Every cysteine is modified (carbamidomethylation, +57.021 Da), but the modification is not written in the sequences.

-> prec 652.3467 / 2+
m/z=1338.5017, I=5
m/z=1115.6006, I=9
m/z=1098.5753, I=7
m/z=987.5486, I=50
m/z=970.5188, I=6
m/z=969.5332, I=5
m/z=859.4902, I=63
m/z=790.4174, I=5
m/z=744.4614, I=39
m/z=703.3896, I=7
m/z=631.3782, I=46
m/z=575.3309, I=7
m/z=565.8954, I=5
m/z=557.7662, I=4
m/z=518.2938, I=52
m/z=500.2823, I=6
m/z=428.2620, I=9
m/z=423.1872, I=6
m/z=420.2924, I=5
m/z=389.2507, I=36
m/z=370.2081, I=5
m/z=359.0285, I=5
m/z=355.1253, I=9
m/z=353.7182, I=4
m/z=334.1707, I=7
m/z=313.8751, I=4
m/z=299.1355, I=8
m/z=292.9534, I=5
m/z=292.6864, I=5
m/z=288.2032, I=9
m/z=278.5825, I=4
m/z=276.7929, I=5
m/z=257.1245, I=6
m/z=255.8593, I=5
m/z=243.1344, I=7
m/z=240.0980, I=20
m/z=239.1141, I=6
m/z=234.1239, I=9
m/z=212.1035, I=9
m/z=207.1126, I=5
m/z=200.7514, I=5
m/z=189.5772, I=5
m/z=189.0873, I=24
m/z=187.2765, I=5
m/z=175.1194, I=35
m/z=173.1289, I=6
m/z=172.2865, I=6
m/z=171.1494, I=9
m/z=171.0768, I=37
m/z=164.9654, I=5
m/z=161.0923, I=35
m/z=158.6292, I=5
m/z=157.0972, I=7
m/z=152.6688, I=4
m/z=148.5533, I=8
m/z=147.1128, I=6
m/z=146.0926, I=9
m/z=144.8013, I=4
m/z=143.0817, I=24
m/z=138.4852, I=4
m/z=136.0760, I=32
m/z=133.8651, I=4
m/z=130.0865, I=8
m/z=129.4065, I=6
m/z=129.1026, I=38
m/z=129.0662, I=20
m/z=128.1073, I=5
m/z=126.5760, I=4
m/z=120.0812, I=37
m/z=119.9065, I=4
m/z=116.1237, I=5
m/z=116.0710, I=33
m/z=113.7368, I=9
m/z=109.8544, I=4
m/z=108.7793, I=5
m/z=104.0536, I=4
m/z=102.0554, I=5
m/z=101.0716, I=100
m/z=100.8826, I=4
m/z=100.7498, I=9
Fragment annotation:
mz,ion
175.12,y1 +R
288.20,y2 +I
389.25,y3 +T
518.29,y4 +E
631.38,y5 +I
744.46,y6 +L
859.49,y7 +D
987.55,y8 +Q
1115.60,y9 +Q
189.09,b2 +ST
500.28,y4-H2O
969.53,y8-H2O
970.52,y8-NH3
1098.58,y9-NH3
171.08,b2-H2O
299.14,b3-H2O
161.09,a2
243.13,int. IE
257.12,int. QQ
101.07,immonium Q
102.06,immonium E
Putative peptide: STQQDLIETIR, 0.99
Modified residues: none | Formula: C54H94N16O21 | Intensity explained: 54% | Cleavages seen: 9 of 10 | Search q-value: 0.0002 | Measured neutral mass: 1302.679 Da | Order not fixed by the main ion series: S1-T2

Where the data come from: enzyme=trypsin. Instrument: Q Exactive.